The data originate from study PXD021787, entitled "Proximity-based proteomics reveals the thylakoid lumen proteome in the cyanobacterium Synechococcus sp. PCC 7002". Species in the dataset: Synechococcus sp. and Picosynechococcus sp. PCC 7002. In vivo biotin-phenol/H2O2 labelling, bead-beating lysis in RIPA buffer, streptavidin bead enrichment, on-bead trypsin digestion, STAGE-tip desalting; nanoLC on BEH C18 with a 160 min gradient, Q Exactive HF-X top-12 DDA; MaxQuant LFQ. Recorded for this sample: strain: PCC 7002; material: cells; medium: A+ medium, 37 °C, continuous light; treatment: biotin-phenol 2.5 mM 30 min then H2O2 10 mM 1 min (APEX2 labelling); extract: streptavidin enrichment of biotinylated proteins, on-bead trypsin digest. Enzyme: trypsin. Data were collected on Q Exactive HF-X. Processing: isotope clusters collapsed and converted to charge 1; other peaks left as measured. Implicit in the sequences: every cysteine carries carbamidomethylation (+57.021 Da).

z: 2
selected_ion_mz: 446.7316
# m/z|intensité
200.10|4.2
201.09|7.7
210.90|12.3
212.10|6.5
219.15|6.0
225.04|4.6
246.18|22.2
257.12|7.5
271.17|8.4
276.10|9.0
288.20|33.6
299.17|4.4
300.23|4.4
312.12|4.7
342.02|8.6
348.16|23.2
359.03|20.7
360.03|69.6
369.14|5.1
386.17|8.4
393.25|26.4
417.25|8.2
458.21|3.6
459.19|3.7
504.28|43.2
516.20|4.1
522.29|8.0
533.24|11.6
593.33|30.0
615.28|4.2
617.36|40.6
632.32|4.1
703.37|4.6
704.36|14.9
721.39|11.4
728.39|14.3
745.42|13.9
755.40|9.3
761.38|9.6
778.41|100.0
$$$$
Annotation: 288.20 -> y2, 417.25 -> y3, 504.28 -> y4, 617.36 -> y5, 745.42 -> y6, 276.10 -> b2, 271.17 -> y2-NH3, 728.39 -> y6-NH3, 212.10 -> b2-CH4SO, 458.21 -> b4-H2O, 459.19 -> b4-NH3
Candidates:
1) M(ox)QLSELR, firm, 99%
Mods: oxidation on M1
Monoisotopic mass: 891.4484 Da
Precursor error: +0.3 ppm
Matched intensity: 29%
Bond coverage: 5 of 6
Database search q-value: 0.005
Protein match: Ribosome-recycling factor (frr, B1XJ13)
Position in protein: 1-7
Order not fixed by the main ion series: L6-R7